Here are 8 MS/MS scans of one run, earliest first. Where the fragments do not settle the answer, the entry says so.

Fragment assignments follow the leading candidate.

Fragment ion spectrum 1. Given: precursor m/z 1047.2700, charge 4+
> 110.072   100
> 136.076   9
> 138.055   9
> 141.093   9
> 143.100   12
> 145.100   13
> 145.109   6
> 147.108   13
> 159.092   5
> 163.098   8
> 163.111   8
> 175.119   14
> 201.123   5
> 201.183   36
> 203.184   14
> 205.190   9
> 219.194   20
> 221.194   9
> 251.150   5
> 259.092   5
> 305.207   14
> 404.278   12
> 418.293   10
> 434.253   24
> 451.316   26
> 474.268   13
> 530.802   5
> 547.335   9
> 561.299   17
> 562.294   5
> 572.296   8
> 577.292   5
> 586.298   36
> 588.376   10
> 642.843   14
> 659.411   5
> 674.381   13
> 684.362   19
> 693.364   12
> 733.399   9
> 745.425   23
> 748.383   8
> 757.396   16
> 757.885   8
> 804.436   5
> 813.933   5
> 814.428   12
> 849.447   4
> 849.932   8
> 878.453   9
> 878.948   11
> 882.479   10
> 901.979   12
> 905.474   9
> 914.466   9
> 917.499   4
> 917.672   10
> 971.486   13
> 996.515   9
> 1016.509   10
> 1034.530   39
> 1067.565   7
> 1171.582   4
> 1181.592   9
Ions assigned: y1 at 175.119 | y4 at 474.268 | y5 at 561.299 | y6 at 674.381 | y7 at 745.425 | y8 at 882.479 | y9 at 996.515 | y10 at 1067.565 | y11 at 1181.592 | b1 at 434.253 | b2 at 547.335 | b4 at 733.399 | b5 at 804.436 | b6 at 905.474 | b7 at 1034.530 | b8 at 1171.582 | b8^2 at 586.298 | b9^2 at 642.843 | b10^2 at 693.364 | b11^2 at 757.396 | b12^2 at 813.933 | b13^2 at 878.453 | b15^2 at 971.486 | b7-H2O at 1016.509 | b8-H2O^2 at 577.292 | b10-H2O^2 at 684.362 | b11-H2O^2 at 748.383 | int LS at 201.123 | int HL at 251.150 | imm H at 110.072 | b12^2 13C at 814.428 | b13^2 13C at 878.948
Potential peptides: {"[iTRAQ8plex]-EIGEATEHLTQLEADLTDVQDENFNANHALSGLER selected as M+2": "strong, 90%"}
Matched intensity: 60%

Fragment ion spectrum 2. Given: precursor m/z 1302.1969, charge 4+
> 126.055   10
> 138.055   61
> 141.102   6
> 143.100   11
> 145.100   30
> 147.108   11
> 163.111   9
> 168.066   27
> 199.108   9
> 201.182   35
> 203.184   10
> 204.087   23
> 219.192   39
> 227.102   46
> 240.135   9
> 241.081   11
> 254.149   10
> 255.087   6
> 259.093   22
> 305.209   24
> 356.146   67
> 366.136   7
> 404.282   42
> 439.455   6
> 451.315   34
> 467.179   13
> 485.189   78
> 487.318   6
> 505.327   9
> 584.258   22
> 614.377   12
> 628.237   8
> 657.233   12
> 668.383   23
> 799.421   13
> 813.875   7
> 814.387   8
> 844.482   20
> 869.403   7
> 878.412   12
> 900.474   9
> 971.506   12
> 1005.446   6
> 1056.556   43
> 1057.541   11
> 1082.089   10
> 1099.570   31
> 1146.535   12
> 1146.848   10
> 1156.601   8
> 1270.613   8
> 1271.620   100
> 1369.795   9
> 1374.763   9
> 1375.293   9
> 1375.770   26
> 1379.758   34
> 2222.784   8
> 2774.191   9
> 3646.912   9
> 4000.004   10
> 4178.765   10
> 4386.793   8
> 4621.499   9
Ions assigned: y1 at 451.315 | y2 at 614.377 | y4 at 844.482 | y6 at 1056.556 | y9 at 1379.758 | y19^2 at 1374.763 | b1 at 404.282 | b2 at 505.327 | b3 at 668.383 | b4 at 799.421 | b5 at 900.474 | b6 at 971.506 | b7 at 1099.570 | b8 at 1156.601 | b9 at 1271.620 | b2-H2O at 487.318 | int VPG at 254.149 | int PEE at 356.146 | cleaved tag at 305.209
Potential peptides: {"[iTRAQ8plex]-VTYMTAQGDPEEEVIGTVMVPGSQNNLLLK[iTRAQ8plex]PLLPDTEYK[iTRAQ8plex] selected as M+3": "moderate, 65%", "[iTRAQ8plex]-VTYMTAQGDPEEEVIGTVMVPGSQN[Deamidated]NLLLK[iTRAQ8plex]PLLPDTEYK[iTRAQ8plex] selected as M+2": "very weak, 10%", "[iTRAQ8plex]-VTYMTAQGDPEEEVIGTVMVPGSQNN[Deamidated]LLLK[iTRAQ8plex]PLLPDTEYK[iTRAQ8plex] selected as M+2": "very weak, 10%"}
A deamidated peptide is hard to tell from a heavier isotope of the unmodified one.

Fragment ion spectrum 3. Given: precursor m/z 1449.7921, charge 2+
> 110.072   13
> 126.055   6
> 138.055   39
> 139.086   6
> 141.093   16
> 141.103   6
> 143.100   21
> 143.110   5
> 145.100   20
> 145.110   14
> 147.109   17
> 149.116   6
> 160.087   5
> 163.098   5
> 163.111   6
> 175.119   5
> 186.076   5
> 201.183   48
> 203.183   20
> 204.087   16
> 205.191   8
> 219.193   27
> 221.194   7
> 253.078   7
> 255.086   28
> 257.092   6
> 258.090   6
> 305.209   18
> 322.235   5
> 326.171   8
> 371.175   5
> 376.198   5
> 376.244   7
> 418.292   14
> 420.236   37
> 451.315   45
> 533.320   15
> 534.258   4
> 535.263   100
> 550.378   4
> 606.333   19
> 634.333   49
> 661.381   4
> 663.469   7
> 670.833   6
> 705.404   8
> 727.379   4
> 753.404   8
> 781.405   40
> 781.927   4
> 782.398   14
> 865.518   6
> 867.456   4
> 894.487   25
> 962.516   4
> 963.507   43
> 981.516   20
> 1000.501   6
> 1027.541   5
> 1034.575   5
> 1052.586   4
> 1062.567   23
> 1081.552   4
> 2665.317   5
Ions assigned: y1 at 451.315 | y2 at 550.378 | y3 at 663.469 | y5 at 865.518 | b1 at 420.236 | b2 at 535.263 | b3 at 634.333 | b4 at 781.405 | b5 at 894.487 | b6 at 981.516 | b6-H2O at 963.507 | b7-H2O at 1062.567 | a3 at 606.333 | a4 at 753.404 | int PC[Carbamidomethyl] at 258.090 | int PC[Carbamidomethyl]I at 371.175 | cleaved tag at 305.209
Potential peptides: {"[iTRAQ8plex]-DDVFLSVPC[Carbamidomethyl]ILGQNGISDLVK[iTRAQ8plex] selected as M+1": "weak, 50%", "[iTRAQ8plex]-DDVFLSVPC[Carbamidomethyl]ILGQN[Deamidated]GISDLVK[iTRAQ8plex]": "weak, 45%"}
A deamidated peptide is hard to tell from a heavier isotope of the unmodified one.

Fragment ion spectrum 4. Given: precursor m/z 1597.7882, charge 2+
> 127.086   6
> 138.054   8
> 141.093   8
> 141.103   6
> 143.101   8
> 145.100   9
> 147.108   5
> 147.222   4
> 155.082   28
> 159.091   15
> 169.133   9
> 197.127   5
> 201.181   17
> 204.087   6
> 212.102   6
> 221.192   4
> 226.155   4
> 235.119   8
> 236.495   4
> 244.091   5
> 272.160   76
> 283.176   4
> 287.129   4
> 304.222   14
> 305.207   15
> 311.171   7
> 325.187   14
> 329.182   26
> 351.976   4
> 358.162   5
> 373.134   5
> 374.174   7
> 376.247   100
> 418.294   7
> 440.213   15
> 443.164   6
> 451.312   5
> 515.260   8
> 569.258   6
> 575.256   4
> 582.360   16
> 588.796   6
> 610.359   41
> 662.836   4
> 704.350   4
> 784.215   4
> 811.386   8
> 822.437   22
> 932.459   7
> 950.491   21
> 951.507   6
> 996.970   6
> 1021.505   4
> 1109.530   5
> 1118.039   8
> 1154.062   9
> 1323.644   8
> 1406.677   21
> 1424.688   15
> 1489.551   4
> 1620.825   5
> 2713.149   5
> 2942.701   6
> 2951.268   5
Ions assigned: y3 at 272.160 | y4 at 329.182 | y5 at 515.260 | b1 at 376.247 | b3 at 610.359 | b5 at 822.437 | b6 at 950.491 | b9 at 1323.644 | b10 at 1424.688 | b12 at 1620.825 | b14^2 at 932.459 | b15^2 at 996.970 | b17^2 at 1118.039 | y4-H2O at 311.171 | b10-H2O at 1406.677 | b17-NH3^2 at 1109.530 | a3 at 582.360 | int GP-CO at 127.086 | int GP at 155.082 | int PV-CO at 169.133 | int PV at 197.127 | int GPG at 212.102 | int PH at 235.119 | int DQ at 244.091 | int PVQ at 325.187 | int DEL at 358.162 | int QDE at 373.134 | int MEL at 374.174 | int PVQD at 440.213 | int PVQDE at 569.258 | int PHPDQ at 575.256 | imm W at 159.091
Potential peptides: {"[iTRAQ8plex]-APHPDQPEFTPVQDELEAMELWGPGV selected as M+1": "strong, 90%"}
Matched intensity: 72%

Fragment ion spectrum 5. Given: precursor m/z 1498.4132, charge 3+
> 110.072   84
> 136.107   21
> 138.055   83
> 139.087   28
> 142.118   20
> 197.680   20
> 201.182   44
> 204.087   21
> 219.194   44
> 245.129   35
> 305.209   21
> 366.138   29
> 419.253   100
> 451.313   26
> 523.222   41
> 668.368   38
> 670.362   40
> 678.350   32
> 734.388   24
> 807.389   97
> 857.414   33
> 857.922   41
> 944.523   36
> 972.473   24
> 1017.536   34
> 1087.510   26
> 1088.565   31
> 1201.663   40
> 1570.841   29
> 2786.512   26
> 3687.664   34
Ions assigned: y1 at 451.313 | y3 at 668.368 | y5 at 944.523 | y11 at 1570.841 | b1 at 419.253 | b3 at 678.350 | b4 at 807.389 | b6 at 1017.536 | b7 at 1088.565 | b8 at 1201.663 | b10^2 at 734.388 | b12^2 at 857.414 | int PF at 245.129 | imm H at 110.072 | cleaved tag at 305.209 | b12^2 13C at 857.922
Potential peptides: {"[iTRAQ8plex]-NMQEPIALHEMDTSN[Deamidated]GVLLPFYDPDTSIIYLC[Carbamidomethyl]GK[iTRAQ8plex] selected as M+2": "strong, 85%", "[iTRAQ8plex]-NMQEPIALHEMDTSNGVLLPFYDPDTSIIYLC[Carbamidomethyl]GK[iTRAQ8plex] selected as M+3": "very weak, 5%"}
A deamidated peptide is hard to tell from a heavier isotope of the unmodified one.
Matched intensity: 58%

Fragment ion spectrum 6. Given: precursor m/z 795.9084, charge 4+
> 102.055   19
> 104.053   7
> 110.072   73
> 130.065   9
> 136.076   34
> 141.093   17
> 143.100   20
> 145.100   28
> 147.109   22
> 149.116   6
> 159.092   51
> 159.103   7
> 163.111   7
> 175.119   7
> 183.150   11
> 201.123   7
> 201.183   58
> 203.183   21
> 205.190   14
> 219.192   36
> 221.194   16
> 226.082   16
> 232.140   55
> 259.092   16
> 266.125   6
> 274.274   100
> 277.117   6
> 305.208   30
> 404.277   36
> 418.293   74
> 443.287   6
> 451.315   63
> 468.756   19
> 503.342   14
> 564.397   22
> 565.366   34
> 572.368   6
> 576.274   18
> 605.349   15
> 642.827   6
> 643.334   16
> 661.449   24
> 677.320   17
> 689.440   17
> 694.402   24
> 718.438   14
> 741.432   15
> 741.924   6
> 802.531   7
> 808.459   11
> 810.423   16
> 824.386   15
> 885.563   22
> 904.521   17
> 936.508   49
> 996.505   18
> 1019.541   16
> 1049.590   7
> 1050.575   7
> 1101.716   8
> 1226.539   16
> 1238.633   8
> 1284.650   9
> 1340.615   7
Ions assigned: y1 at 175.119 | y2 at 232.140 | y6 at 576.274 | y7 at 677.320 | y8 at 824.386 | y12 at 1226.539 | b1 at 418.293 | b2 at 565.366 | b3 at 694.402 | b4 at 808.459 | b5 at 936.508 | b6 at 1049.590 | imm E at 102.055 | imm M at 104.053 | imm H at 110.072
Potential peptides: {"[iTRAQ8plex]-LFENQLVGPESIAHIGDVMFTGTADGR selected as M+2": "strong, 90%"}
Matched intensity: 31%

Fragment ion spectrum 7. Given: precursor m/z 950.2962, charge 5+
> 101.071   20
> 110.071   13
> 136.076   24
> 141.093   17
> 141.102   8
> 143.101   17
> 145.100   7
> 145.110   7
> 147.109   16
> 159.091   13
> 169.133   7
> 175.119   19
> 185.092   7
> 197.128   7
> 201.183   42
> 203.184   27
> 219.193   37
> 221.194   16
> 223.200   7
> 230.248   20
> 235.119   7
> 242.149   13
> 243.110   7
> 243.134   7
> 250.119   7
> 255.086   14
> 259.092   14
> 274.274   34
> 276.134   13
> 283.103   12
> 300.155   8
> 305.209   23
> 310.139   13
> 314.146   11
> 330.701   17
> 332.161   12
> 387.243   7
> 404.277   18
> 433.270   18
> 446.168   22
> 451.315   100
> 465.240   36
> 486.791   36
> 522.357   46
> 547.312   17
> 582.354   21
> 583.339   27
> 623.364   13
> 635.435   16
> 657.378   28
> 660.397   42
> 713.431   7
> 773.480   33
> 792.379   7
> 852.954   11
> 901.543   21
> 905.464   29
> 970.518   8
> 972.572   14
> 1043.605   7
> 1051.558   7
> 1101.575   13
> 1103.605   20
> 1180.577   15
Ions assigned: y1 at 451.315 | y2 at 522.357 | y3 at 635.435 | b1 at 433.270 | b2 at 547.312 | b3 at 660.397 | b4 at 773.480 | b5 at 901.543 | b6 at 972.572 | b7 at 1043.605 | int AGN at 243.110 | int GEL at 300.155 | int AAGN at 314.146 | imm Q at 101.071 | imm H at 110.071 | cleaved tag at 305.209
Potential peptides: {"[iTRAQ8plex]-QNLLQAAGNVGQASGELLQQIGESDTDPHFQDALMQLAK[iTRAQ8plex] selected as M+3": "moderate, 80%"}

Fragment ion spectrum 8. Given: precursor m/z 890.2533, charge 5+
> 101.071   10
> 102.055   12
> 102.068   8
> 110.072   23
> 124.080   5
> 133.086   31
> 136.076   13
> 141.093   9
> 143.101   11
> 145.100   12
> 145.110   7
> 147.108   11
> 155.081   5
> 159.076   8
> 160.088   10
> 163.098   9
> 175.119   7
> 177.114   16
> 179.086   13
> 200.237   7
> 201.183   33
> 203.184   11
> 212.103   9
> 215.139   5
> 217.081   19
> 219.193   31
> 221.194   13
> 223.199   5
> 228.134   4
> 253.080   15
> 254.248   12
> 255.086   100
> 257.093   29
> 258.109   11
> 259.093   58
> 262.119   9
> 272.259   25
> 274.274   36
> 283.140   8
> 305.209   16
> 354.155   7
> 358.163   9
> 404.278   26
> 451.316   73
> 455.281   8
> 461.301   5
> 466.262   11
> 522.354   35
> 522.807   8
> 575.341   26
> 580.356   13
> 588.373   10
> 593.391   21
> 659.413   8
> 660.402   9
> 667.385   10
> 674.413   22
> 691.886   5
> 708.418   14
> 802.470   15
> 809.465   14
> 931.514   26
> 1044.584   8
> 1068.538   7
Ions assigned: y1 at 451.316 | y2 at 522.354 | y3 at 593.391 | y4 at 708.418 | y5 at 809.465 | b1 at 404.278 | b2 at 461.301 | b3 at 575.341 | b4 at 674.413 | b5 at 802.470 | b6 at 931.514 | int DAA at 258.109 | imm Q at 101.071 | imm E at 102.055 | imm H at 110.072 | cleaved tag at 305.209
Potential peptides: {"[iTRAQ8plex]-VGNVQELSELSEQVLETLHDAMHETLC[Carbamidomethyl]P[Oxidation]GVTDAAK[iTRAQ8plex] selected as M+2": "moderate, 80%", "[iTRAQ8plex]-VGNVQELSELSEQVLETLHDAM[Oxidation]HETLC[Carbamidomethyl]PGVTDAAK[iTRAQ8plex] selected as M+2": "very weak, 10%"}
The doubt is over which residue is modified.

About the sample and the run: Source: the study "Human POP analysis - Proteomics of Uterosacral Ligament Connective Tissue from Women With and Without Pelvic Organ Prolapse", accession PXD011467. This one is from Homo sapiens. Experimental condition: material: uterosacral ligament connective tissue. The protein sample was treated with trypsin for digestion. Spectra were acquired on Q Exactive.